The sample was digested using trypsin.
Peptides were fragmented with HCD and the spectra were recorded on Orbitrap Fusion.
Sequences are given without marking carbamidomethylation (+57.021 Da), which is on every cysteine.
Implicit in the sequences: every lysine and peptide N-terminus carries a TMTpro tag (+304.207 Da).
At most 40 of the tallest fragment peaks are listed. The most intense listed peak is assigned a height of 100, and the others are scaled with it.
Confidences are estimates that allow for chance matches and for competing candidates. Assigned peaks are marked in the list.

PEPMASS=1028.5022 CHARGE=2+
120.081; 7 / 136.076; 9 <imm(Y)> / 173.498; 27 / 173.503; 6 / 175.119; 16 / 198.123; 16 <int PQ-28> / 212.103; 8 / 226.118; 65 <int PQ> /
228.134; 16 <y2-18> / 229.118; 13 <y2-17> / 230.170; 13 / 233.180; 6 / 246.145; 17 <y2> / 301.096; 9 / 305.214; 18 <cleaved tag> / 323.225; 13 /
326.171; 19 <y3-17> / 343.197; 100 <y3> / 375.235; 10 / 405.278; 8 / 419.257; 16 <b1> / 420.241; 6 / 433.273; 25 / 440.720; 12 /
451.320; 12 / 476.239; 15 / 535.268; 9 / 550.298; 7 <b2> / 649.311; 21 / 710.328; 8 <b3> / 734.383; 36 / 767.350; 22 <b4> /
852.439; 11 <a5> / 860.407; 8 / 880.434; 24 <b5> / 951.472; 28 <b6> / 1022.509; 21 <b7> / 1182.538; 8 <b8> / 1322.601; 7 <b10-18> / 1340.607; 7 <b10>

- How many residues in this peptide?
  Length: 16 residues.

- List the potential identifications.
  NMCGLAACASYPIPQV, probability 99%

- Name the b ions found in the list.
  b1, b2, b3, b4, b5, b6, b7, b8 and b10.

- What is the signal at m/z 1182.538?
  The ion observed at m/z 1182.538 is b8. It represents the first 8 residues (NMCGLAAC), charge 1+.